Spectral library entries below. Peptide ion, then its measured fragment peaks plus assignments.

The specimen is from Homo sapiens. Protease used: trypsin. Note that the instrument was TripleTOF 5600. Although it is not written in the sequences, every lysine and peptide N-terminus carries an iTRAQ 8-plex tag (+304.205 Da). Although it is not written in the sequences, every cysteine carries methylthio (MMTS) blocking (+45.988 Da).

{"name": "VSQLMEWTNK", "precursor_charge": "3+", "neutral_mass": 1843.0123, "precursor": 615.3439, "msms": [[104.055, 16, "imm M"], [110.071, 27], [129.103, 9], [130.066, 28], [132.081, 8], [136.076, 30], [141.097, 22], [143.104, 36], [145.108, 30], [147.110, 24], [149.118, 13], [158.096, 12], [159.095, 77], [175.120, 31], [201.127, 8], [201.184, 91], [203.184, 24], [205.194, 16], [213.101, 9], [217.140, 8], [219.195, 56], [221.197, 9], [223.203, 14], [246.161, 46], [304.229, 12], [305.213, 44, "tag ion"], [323.226, 10], [361.193, 9], [362.233, 21], [388.246, 10], [388.287, 10], [404.280, 46, "b1"], [417.286, 8], [418.294, 18], [419.246, 11], [433.269, 13], [451.318, 100, "y1"], [491.302, 12], [522.359, 12], [549.349, 9], [564.399, 16], [565.360, 37, "y2"], [579.304, 53], [587.362, 12], [591.391, 8], [601.358, 19, "b3-H2O"], [619.369, 44, "b3"], [635.439, 8], [638.241, 19], [649.398, 9], [666.410, 21, "y3"], [677.388, 11], [682.397, 10], [700.428, 8], [729.325, 8], [732.455, 44, "b4"], [842.421, 10], [847.495, 15], [852.505, 12], [863.511, 10, "b5"], [925.470, 20], [964.510, 8, "y5-NH3"], [992.528, 23, "b6"], [1228.715, 19]]}
Certainty: 0.99

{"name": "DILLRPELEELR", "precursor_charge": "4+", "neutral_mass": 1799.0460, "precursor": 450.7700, "msms": [[112.086, 11, "imm R-NH3"], [153.107, 40], [158.091, 21, "y1-NH3"], [175.119, 29, "y1"], [199.182, 17], [201.180, 34], [203.182, 10], [219.194, 11], [221.192, 8], [227.106, 17], [253.167, 27], [271.179, 9], [288.202, 30, "y2"], [305.215, 8], [372.194, 8], [417.242, 11, "y3"], [420.236, 100, "b1"], [433.045, 8], [505.324, 10, "a2"], [533.318, 29, "b2"], [547.318, 8], [578.333, 11], [641.386, 8], [659.370, 16, "y5"], [748.924, 2], [786.396, 4], [840.498, 4], [851.495, 5], [868.450, 6], [869.471, 4], [885.445, 13], [885.526, 4], [886.475, 8], [952.586, 6], [981.549, 4], [1065.635, 4], [1093.614, 4], [1137.639, 4], [1154.645, 19, "y9"], [1235.672, 2], [1267.728, 19, "y10"], [1321.731, 2]]}
Certainty: 0.99